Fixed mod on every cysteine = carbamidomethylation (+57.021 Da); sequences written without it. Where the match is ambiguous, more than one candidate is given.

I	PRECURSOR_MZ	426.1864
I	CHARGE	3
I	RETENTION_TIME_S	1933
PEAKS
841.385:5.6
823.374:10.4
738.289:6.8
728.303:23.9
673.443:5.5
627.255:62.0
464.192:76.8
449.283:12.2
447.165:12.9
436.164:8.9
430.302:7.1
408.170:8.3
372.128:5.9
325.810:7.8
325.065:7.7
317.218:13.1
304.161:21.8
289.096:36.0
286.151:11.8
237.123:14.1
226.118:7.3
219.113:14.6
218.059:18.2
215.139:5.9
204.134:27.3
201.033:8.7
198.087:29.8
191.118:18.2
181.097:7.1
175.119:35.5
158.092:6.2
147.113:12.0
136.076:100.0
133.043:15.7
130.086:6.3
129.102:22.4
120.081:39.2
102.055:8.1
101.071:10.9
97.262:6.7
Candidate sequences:
1) GCAFLTYCER	0.99
Chemical formula: C54H81N15O17S2 | Explained intensity: 71% | Cleavages seen: 8 of 9 | From protein: CUGBP Elav-like family member 4 (CELF4, Q9BZC1) | Species: Homo sapiens | Neutral mass: 1275.537 Da | Order taken from the database: G1-C2
Peak identities: 102.06 Imm-E | 120.08 Imm-F | 133.04 Imm-C(cam) | 136.08 Imm-Y | 158.09 y1-NH3 | 175.12 y1 | 191.12 int(AF-CO) | 215.14 int(LT) | 218.06 b2 | 219.11 int(AF) | 286.15 y2-H2O | 289.10 b3 | 304.16 y2 | 408.17 a4 | 436.16 b4 | 447.17 y3-NH3 | 464.19 y3 | 627.26 y4 | 728.30 y5 | 823.37 y6-H2O | 841.39 y6

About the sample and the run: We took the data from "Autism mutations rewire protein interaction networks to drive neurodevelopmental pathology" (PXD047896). Source species: Homo sapiens. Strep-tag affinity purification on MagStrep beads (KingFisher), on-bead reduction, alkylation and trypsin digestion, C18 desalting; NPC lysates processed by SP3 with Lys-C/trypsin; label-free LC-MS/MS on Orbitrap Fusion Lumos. Conditions of this sample: method: Orbitrap Fusion Lumos, label-free. Digestion of the proteins employed trypsin. Fragmentation used: HCD.